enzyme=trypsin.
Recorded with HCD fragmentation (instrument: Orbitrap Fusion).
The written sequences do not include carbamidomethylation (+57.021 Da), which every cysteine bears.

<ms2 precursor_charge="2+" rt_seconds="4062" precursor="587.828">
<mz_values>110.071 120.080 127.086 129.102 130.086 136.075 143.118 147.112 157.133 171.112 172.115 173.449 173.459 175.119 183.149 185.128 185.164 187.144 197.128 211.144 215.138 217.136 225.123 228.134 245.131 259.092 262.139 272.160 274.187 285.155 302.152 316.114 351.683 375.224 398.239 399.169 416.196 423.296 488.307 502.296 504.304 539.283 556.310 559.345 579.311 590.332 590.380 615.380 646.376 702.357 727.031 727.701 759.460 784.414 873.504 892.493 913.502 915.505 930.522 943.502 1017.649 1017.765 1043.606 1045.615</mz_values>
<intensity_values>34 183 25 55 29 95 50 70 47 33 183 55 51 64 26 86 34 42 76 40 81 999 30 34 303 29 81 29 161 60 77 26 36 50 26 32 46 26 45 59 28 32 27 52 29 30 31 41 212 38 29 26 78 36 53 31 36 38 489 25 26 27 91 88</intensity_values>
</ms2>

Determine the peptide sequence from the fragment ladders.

The neutral mass calculated from the precursor m/z 587.828 and charge 2+ is 1173.641 Da.

y-ion ladder, read starting at the C-terminus, from H2O plus a proton (19.018):
y1 147.112: +128.094 = K
y2 262.139: +115.027 = D
y3 375.224: +113.085 = L/I
y4 488.307: +113.083 = L/I
y5 559.345: +71.038 = A
y6 646.376: +87.031 = S
y7 759.460: +113.084 = L/I
y8 873.504: +114.044 = N
y9 930.522: +57.018 = G
y10 1043.606: +113.084 = L/I
Difference between MH+ and the last y ion: 131.04 = M

Series: b; read from: N-terminus; start: a proton (1.007):
b2 245.131: +244.124 = a gap that may be F + P, or L/I + M (this step gives no order)
b3 302.152: +57.021 = G
b4 416.196: +114.044 = N

The peptide that matches is MLGNLSALLDK, with a calculated mass of 1173.643 Da. The ladders do not distinguish L from I.

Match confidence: 99%
Explained peaks: 129.10: y1-H2O, 130.09: y1-NH3, 143.12: internal LG-CO, 147.11: y1, 157.13: internal AL-CO, 171.11: internal LG, 185.13: internal AL, 217.14: a2, 228.13: internal NL, 245.13: b2, 262.14: y2, 272.16: internal LSA, 285.16: internal LGN, 302.15: b3, 375.22: y3, 398.24: internal LGNL, 399.17: b4-NH3, 416.20: b4, 488.31: y4, 559.35: y5, 579.31: precursor-NH3++, 646.38: y6, 759.46: y7, 873.50: y8, 930.52: y9, 1043.61: y10